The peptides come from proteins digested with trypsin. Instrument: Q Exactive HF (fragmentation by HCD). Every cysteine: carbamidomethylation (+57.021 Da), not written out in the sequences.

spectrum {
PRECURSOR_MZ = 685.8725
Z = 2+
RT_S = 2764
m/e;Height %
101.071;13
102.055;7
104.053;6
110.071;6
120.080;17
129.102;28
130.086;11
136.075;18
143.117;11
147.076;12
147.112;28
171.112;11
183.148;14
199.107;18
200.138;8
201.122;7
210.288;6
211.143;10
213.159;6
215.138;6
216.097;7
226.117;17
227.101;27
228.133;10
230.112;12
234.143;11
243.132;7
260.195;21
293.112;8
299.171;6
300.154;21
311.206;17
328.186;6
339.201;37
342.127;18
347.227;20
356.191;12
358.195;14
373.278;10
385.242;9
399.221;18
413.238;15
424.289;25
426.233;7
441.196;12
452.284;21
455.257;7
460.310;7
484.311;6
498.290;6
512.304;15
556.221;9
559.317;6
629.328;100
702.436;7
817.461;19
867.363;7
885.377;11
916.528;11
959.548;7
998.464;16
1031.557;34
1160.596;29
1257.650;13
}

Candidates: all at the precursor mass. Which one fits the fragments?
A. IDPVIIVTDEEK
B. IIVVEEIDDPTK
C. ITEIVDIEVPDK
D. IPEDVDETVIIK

Choice D, IPEDVDETVIIK.

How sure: 99%
Peak labels: 102.055 imm E, 129.102 y1-H2O, 130.086 y1-NH3, 147.112 y1, 183.148 a2, 211.143 b2, 260.195 y2, 342.127 internal-PED, 373.278 y3, 441.196 internal-PEDV, 556.221 internal-PEDVD, 629.328 y11++, 702.436 y6, 817.461 y7, 916.528 y8, 998.464 b9, 1031.557 y9, 1160.596 y10, 1257.650 y11